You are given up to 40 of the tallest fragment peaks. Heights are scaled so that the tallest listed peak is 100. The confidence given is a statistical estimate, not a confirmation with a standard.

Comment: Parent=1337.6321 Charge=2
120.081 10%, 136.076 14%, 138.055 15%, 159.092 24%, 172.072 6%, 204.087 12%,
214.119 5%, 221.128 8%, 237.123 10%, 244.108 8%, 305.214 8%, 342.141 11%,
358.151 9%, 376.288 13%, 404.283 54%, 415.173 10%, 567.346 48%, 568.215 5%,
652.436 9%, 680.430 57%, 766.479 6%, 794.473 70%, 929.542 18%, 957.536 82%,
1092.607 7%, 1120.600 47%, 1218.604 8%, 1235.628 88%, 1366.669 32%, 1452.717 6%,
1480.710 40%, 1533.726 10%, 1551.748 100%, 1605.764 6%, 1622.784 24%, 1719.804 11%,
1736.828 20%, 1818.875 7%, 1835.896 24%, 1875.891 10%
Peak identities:
y2 237.123
b1 404.283
b2 567.346
b3 680.430
b4 794.473
b5 957.536
b6 1120.600
b7 1235.628
b8 1366.669
b9 1480.710
b10 1551.748
b11 1622.784
b12 1736.828
b13 1835.896
b7-NH3 1218.604
b10-H2O 1533.726
b11-NH3 1605.764
b12-NH3 1719.804
b13-NH3 1818.875
b14-NH3 1875.891
a1 376.288
a3 652.436
a4 766.479
a5 929.542
a6 1092.607
a9 1452.717
int. NG 172.072
int. NV 214.119
int. GW 244.108
int. GWN 358.151
int. GWNG 415.173
imm. F 120.081
imm. Y 136.076
imm. W 159.092
intact tag 305.214
Possible peptides:
1. (+304.21)-VYINYYDMNAANVGWNGSTFA - confident, 99%
Modified residues: a TMTpro tag on the N-terminus; Elemental formula: C116[13C]7H173N27[15N]2O36S; Precursor error: +0.1 ppm; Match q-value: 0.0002; Precursor neutral mass: 2673.250 Da

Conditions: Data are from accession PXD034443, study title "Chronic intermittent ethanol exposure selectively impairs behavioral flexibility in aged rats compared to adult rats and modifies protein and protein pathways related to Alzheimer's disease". The sample was taken from Rattus norvegicus. Digest: trypsin. Which instrument? Q Exactive HF.